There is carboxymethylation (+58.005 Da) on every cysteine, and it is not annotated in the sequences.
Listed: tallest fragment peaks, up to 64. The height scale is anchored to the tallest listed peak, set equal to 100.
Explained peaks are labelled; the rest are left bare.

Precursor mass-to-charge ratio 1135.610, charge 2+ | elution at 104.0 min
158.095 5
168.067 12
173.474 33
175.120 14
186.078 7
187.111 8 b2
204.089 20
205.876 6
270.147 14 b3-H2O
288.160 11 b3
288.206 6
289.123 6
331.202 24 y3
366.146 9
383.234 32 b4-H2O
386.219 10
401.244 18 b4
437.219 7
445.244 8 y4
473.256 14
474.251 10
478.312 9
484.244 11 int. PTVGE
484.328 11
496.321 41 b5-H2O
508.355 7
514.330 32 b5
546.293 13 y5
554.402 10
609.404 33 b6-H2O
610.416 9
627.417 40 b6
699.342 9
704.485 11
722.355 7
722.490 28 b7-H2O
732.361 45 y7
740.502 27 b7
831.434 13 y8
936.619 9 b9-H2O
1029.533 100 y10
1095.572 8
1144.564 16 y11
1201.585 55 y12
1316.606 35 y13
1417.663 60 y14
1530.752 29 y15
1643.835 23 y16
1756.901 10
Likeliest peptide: SVTLIILLTDGDPTVGETNPSK
Confidence in the match: 99%
Also possible: none found
Elemental formula: C99H168N24O36 | Calculated monoisotopic mass: 2269.2053 Da | Explained intensity: 74% | Bonds covered: 16 of 21 | Observed mass: 2269.205 Da | Order not shown by the fragments: S1-V2, P13-T14, G16-E17, P20-K22

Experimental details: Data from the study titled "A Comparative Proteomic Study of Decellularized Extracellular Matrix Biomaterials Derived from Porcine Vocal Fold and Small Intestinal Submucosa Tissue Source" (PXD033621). Sample organism: Sus scrofa. The sample: material: small intestinal submucosa; treatment: decellularized (commercial). The sample was digested using trypsin. Mass spectrometer: Orbitrap Fusion.